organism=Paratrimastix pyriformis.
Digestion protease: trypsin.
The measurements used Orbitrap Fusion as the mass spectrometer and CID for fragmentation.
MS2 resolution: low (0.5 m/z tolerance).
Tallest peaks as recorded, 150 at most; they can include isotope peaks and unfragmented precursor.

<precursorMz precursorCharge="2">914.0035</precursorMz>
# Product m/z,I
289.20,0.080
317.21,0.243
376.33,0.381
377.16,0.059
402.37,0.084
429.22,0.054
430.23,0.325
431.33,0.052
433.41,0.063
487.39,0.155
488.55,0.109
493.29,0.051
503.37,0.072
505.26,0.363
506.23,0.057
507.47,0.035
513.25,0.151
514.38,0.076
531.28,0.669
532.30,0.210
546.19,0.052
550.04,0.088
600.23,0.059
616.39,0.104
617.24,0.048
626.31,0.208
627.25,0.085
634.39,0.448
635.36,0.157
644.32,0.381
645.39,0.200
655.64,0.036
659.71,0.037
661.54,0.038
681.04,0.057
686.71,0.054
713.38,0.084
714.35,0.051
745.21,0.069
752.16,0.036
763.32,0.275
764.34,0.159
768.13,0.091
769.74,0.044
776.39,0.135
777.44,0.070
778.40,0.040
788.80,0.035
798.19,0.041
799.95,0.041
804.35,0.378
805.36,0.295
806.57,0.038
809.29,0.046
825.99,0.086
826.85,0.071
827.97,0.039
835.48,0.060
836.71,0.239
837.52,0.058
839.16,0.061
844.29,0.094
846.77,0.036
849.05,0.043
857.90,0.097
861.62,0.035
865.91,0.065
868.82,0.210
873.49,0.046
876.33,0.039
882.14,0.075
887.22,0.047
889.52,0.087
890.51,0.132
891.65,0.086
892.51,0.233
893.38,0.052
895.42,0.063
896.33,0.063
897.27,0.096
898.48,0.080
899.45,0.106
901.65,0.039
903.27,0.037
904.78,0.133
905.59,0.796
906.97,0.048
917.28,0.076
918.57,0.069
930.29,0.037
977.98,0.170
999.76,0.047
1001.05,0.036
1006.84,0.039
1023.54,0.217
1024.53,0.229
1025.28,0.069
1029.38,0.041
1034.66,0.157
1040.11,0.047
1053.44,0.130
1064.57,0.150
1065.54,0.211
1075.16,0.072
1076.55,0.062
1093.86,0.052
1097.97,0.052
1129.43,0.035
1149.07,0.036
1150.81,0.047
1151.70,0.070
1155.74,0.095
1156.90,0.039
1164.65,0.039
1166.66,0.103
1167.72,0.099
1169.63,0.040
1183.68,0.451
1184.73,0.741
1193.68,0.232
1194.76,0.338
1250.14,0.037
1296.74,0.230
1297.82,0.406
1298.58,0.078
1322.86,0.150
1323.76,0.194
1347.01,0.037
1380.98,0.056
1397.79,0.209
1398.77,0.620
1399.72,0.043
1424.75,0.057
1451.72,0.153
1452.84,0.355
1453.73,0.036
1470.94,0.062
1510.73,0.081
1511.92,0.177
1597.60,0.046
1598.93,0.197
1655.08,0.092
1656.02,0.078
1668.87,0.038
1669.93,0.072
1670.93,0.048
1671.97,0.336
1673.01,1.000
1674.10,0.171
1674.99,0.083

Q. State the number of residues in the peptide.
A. 11 residues in total.

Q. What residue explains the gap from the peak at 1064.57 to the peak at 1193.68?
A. A difference of 129.11 is observed; it matches glutamate (E), residue mass 129.04.

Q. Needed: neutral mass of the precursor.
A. Neutral mass = 2 × (m/z − 1.00728) = 1825.992 Da.

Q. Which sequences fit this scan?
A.
1) [+229.1629]-SLTIC[+57.0215]LFEEEK[+229.1629] | 99%

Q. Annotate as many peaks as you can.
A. y1 = 376.33; y2 = 505.26; y3 = 634.39; y4 = 763.32; y6 = 1023.54; y7 = 1183.68; y8 = 1296.74; y9 = 1397.79; y10 = 1510.73; b1 = 317.21; b2 = 430.23; b3 = 531.28; b4 = 644.32; b5 = 804.35; b7 = 1064.57; b8 = 1193.68; b9 = 1322.86; b10 = 1451.72; y5-H2O = 892.51; b3-H2O = 513.25; b4-H2O = 626.31; b6-H2O = 899.45; a1 = 289.20; a2 = 402.37; a6 = 889.52; a4 or y3-H2O = 616.39; precursor-H2O++ = 904.78; y1 isotope = 377.16; b2 isotope = 431.33; y2 isotope = 506.23; b3 isotope = 532.30; b4-H2O isotope = 627.25; y3 isotope = 635.36; b4 isotope = 645.39; y4 isotope = 764.34

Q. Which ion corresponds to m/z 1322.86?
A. The signal at m/z 1322.86 is annotated b9: the first 9 residues (SLTICLFEE), charge 1+.